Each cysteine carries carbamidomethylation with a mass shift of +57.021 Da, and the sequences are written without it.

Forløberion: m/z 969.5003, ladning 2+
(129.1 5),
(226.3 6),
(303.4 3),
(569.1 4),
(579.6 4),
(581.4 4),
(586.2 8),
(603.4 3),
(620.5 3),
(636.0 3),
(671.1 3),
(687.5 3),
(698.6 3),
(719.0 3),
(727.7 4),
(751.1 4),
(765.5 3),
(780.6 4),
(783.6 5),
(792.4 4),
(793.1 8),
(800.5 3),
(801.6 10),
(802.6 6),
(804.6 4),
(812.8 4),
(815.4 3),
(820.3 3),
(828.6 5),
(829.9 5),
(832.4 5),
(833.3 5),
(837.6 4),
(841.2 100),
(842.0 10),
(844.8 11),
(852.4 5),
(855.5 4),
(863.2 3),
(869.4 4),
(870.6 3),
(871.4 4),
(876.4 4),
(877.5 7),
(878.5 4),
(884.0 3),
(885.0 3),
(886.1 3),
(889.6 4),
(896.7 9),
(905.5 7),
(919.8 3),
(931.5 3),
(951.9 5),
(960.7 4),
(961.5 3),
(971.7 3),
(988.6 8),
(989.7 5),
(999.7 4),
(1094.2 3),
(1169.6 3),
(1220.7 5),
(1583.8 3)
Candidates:
1) KEPPKEETAQLTGPEAGR, highly likely, 90%
Formula: C82H136N24O30
Calculated monoisotopic mass: 1936.9854 Da
Precursor error: +0.3 ppm
Bond coverage: 8 of 17
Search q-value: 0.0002
Source protein: Protein PRRC2A (PRRC2A, P48634)
Residues: 883-900
Protein's organism: Homo sapiens
Order not shown by the fragments: P4-T8, A9-Q10, G13-E15, A16-R18
Fragment assignments: y16++ 841.2 | b16-H2O++ 844.8 | y17-H2O++ 896.7 | y6+ 586.2 | y17++ 905.5 | parent-H2O++ 960.7 | y15++ 792.4 | y10+ 999.7 | y7+ 687.5 | y3+ 303.4 | b7-H2O+ 820.3 | y15+ 1583.8 | y8+ 800.5

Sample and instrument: The origin of the sample is Homo sapiens. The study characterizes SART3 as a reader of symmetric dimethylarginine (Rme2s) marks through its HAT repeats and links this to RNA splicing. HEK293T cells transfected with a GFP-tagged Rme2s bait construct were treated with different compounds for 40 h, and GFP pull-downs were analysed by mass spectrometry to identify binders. Proteins were cut into peptides with trypsin. MS2 spectra: HCD, acquired on Orbitrap Fusion. Fragment tolerance: 0.5 m/z.